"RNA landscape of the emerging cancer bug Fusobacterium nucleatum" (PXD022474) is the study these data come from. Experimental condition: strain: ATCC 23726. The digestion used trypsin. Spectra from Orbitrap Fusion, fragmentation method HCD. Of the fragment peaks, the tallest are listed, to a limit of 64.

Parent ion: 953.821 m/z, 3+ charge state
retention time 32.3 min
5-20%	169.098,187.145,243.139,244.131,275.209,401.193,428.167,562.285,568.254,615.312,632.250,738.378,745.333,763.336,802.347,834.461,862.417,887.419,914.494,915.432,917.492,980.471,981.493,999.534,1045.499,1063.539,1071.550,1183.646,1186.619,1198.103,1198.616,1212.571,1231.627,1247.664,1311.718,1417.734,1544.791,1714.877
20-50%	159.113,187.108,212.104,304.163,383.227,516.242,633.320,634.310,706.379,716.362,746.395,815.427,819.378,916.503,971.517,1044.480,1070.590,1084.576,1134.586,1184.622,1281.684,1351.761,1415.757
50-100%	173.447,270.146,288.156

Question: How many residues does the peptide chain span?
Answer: Length: 28 residues.

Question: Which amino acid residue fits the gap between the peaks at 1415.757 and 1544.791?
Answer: For a gap of 129.034, the match is glutamate (E), with residue mass 129.043.

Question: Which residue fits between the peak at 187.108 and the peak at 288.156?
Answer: Delta = 101.048; match: threonine (T) (residue mass 101.048).

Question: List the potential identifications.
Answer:
- SVTIPNSEGM[Oxidation]IGIEPAIAM[Oxidation]GLIAGDDKK (prob. 0.99)

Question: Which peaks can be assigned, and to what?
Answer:
159.113	a2
169.098	b2-18
187.108	b2
244.131	y4-18^2
270.146	b3-18
275.209	y2
288.156	b3
383.227	b4-18
562.285	y5
615.312	y6-18
633.320	y6
746.395	y7
914.494	y18^2
916.503	y9
1063.539	y10
1134.586	y11
1247.664	y12
1351.761	y14-64
1415.757	y14
1544.791	y15
1714.877	y17

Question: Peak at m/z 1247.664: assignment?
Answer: mz=1247.664; ion=y12; description=the last 12 residues (IAMGLIAGDDKK), charge 1+